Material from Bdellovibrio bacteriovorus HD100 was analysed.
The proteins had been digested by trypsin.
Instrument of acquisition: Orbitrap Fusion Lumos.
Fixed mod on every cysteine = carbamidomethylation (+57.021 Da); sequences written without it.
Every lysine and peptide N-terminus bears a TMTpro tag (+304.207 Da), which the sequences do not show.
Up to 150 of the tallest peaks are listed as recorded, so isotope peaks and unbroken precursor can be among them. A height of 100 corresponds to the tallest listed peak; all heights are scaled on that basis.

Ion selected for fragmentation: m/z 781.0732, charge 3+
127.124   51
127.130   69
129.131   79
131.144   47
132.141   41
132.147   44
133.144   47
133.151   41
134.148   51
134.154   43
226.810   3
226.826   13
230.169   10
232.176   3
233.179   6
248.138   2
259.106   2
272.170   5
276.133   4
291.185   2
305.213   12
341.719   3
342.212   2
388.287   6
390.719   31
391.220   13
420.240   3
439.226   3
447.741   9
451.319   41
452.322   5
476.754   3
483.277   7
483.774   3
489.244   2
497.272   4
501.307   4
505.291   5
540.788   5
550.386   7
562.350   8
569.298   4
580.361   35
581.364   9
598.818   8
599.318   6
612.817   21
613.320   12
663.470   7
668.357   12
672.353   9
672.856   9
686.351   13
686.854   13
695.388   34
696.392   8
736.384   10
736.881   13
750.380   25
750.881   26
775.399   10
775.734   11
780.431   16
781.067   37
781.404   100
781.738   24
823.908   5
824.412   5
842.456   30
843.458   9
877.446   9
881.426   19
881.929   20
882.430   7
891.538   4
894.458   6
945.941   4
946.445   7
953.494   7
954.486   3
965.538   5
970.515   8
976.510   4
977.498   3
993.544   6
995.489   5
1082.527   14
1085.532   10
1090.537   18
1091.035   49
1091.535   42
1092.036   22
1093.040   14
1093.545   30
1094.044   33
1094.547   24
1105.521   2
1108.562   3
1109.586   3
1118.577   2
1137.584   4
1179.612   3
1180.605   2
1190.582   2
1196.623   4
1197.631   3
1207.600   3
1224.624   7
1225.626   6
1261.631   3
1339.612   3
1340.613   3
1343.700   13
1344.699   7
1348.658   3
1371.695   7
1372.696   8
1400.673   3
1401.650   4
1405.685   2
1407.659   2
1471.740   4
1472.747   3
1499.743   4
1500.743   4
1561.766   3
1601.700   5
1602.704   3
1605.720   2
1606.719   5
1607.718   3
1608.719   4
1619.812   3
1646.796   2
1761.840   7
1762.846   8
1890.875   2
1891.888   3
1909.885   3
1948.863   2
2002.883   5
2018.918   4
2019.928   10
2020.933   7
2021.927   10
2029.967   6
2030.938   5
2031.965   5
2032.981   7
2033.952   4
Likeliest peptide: GRFDNVSGSFQFDEK
Probability: 99%
Lower-ranked matches: none in contention
Chemical formula: C92[13C]14H159N23[15N]4O32
Error: -0.8 ppm
Explained intensity: 69%
Bonds covered: 11 of 14
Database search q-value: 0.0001
Source protein: Putative exported protein (Bd3088, Q6MIR2)
Location: 46-60
Annotated peaks: 127.124 [reporter ion]; 127.130 [reporter ion]; 129.131 [reporter ion]; 131.144 [reporter ion]; 132.141 [reporter ion]; 132.147 [reporter ion]; 133.144 [reporter ion]; 133.151 [reporter ion]; 134.148 [reporter ion]; 134.154 [reporter ion]; 248.138 [int(FQ-CO)]; 276.133 [int(FQ)]; 305.213 [whole tag]; 390.719 [b4^2]; 391.220 [b4^2 isotope]; 439.226 [b5-NH3^2]; 447.741 [b5^2]; 451.319 [y1]; 452.322 [y1 isotope]; 476.754 [y5-H2O^2]; 497.272 [b6^2]; 501.307 [b2-NH3]; 540.788 [b7^2]; 562.350 [y2-H2O]; 569.298 [b8^2]; 580.361 [y2]; 581.364 [y2 isotope]; 612.817 [b9^2]; 613.320 [b9^2 isotope]; 686.351 [b10^2]; 686.854 [b10^2 isotope]; 695.388 [y3]; 696.392 [y3 isotope]; 750.380 [b11^2]; 750.881 [b11^2 isotope]; 775.399 [precursor-NH3^3]; 775.734 [precursor-NH3^3 isotope]; 781.067 [precursor^3]; 781.404 [precursor^3 isotope]; 781.738 [precursor^3 2nd isotope]; 823.908 [b12^2]; 824.412 [b12^2 isotope]; 842.456 [y4]; 843.458 [y4 isotope]; 877.446 [b5-NH3]; 881.426 [b13^2]; 881.929 [b13^2 isotope]; 882.430 [b13^2 2nd isotope]; 894.458 [b5]; 945.941 [b14^2]; 946.445 [b14^2 isotope]; 953.494 [y5-NH3]; 965.538 [a6]; 970.515 [y5]; 976.510 [b6-NH3]; 993.544 [b6]; 1137.584 [b8]; 1196.623 [a9]; 1197.631 [a9 isotope]; 1207.600 [b9-NH3]; 1224.624 [b9]; 1225.626 [b9 isotope]; 1261.631 [y8]; 1343.700 [a10]; 1344.699 [a10 isotope]; 1348.658 [y9]; 1371.695 [b10]; 1372.696 [b10 isotope]; 1499.743 [b11]; 1500.743 [b11 isotope]; 1561.766 [y11]; 1646.796 [b12]; 1761.840 [b13]; 1762.846 [b13 isotope]; 1890.875 [b14]; 1891.888 [b14 isotope]